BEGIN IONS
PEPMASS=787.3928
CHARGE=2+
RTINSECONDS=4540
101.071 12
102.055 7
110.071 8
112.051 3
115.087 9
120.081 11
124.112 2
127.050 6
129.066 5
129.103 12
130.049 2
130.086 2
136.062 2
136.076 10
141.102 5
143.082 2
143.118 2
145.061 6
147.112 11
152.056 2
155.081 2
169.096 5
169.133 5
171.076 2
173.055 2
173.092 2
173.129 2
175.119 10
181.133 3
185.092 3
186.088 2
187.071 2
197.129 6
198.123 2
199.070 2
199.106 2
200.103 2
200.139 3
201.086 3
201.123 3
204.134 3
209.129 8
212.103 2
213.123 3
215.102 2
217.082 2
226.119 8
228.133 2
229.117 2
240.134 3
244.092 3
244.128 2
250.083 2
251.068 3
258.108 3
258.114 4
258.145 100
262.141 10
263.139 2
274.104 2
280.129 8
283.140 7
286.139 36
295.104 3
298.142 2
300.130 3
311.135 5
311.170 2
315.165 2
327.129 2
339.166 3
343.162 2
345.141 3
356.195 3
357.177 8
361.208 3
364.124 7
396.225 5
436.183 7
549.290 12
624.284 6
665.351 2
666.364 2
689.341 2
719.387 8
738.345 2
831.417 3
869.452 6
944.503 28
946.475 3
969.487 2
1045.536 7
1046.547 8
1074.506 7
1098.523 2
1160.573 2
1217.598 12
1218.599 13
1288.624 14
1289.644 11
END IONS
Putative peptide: [+57.0215]-DLAGDTPQGLSTVDK
P(correct): 75%
Competing matches: D[+57.0215]LAGDTPQGLSTVDK 10%
Too few site-determining ions to place the modification firmly.
Neutral mass: 1572.771 Da
Peak identities, taking the likeliest candidate:
immonium Q: 101.071
int. AG: 129.066
y1-H2O+: 129.103
y1-NH3+: 130.086
a1+: 145.061
y1+: 147.112
b1+: 173.055
int. LS-CO: 173.129
int. QG: 186.088
int. PQ-CO: 198.123
int. DT-H2O: 199.070
int. TP: 199.106
int. LS: 201.123
int. VD: 215.102
int. DT: 217.082
int. PQ: 226.119
int. AGD: 244.092
y2-H2O+: 244.128
a2+: 258.145
y2+: 262.141
int. GDT: 274.104
int. PQG: 283.140
b2+: 286.139
b3-H2O+: 339.166
int. AGDT: 345.141
b3+: 357.177
y3+: 361.208
int. PQGL: 396.225
y5+: 549.290
y7+: 719.387
y9+: 944.503
y11+: 1160.573
y12+: 1217.598
y12+ isotope: 1218.599
y13+: 1288.624

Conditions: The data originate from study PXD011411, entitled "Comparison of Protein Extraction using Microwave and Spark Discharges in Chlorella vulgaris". The sample material stems from Chlorella vulgaris. Sample details: material: whole cells; treatment: spark discharge; extract: pellet; time: directly processed. Digestion enzyme: trypsin. Acquisition: HCD on Q Exactive.